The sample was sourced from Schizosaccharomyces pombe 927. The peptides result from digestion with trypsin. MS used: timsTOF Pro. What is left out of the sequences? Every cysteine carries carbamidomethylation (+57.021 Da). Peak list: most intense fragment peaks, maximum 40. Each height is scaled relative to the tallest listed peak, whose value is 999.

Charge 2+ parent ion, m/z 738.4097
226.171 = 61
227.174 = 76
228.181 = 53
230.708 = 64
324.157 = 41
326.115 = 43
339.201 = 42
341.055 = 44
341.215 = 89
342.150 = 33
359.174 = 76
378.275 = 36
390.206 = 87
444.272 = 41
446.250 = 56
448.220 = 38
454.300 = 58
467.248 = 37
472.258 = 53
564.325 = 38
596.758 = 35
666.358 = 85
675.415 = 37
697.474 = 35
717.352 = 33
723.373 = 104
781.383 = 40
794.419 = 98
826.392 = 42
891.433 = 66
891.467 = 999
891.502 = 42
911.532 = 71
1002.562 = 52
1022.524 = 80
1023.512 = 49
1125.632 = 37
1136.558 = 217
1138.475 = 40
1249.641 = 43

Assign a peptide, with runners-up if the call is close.
ILINMPAGYISQR - 99%

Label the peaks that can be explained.
227.174	b2
359.174	internal INM
390.206	y3
454.300	b4
472.258	internal LINM
666.358	y5
723.373	y6
794.419	y7
891.467	y8
1022.524	y9
1136.558	y10
1249.641	y11

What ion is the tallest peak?
Identity of m/z 891.467: y8 - the last 8 residues (PAGYISQR), charge 1+.

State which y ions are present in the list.
y3, y5, y6, y7, y8, y9, y10 and y11.

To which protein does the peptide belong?
Putative 3-oxoacyl-[acyl-carrier-protein] synthase, mitochondrial (SPBC887.13c, O94297), residues 144 to 156.